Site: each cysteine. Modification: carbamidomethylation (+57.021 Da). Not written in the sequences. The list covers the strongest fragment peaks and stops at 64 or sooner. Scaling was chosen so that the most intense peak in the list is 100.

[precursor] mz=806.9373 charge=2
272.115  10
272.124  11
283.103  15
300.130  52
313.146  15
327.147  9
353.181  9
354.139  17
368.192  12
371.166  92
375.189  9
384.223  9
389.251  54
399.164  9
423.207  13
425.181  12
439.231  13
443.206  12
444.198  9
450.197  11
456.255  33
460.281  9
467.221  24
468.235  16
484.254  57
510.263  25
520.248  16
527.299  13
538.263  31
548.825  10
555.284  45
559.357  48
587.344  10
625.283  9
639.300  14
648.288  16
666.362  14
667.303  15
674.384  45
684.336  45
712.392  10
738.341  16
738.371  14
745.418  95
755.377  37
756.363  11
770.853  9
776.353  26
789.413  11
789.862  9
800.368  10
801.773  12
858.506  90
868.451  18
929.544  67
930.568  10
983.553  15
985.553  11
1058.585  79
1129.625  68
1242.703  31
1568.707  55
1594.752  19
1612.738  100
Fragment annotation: 389.251 -> y3 +TLR, 460.281 -> y4 +A, 559.357 -> y5 +V, 674.384 -> y6 +D, 745.418 -> y7 +A, 858.506 -> y8 +I, 929.544 -> y9 +A, 1058.585 -> y10 +E, 1129.625 -> y11 +A, 1242.703 -> y12 +L, 300.130 -> b3 +GNQ, 371.166 -> b4 +A, 484.254 -> b5 +L, 555.284 -> b6 +A, 684.336 -> b7 +E, 755.377 -> b8 +A, 868.451 -> b9 +I, 712.392 -> y14-H2O++, 283.103 -> b3-NH3, 354.139 -> b4-NH3, 467.221 -> b5-NH3, 538.263 -> b6-NH3, 667.303 -> b7-NH3, 738.341 -> b8-NH3, 456.255 -> a5, 272.124 -> AEA internal, 384.223 -> QALA internal
Hits:
  GNQALAEAIADVATLR: high
Chemical formula: C68H117N21O24
Monoisotopic mass: 1611.8580 Da
Error: +1.2 ppm
Backbone bonds with an ion: 11 of 15
From protein: TIR-like nucleotide binding protein (CCNA_02785, A0A0H3CAQ2)
Location: 26-41
Taxon: Caulobacter vibrioides
Precursor neutral mass: 1611.860 Da
Order taken from the database: G1-Q3, T14-R16

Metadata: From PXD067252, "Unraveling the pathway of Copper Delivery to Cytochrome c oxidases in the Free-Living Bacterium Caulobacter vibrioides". The material is from Caulobacter vibrioides NA1000. Protein digestion was performed with trypsin. The measurements were made on timsTOF Pro.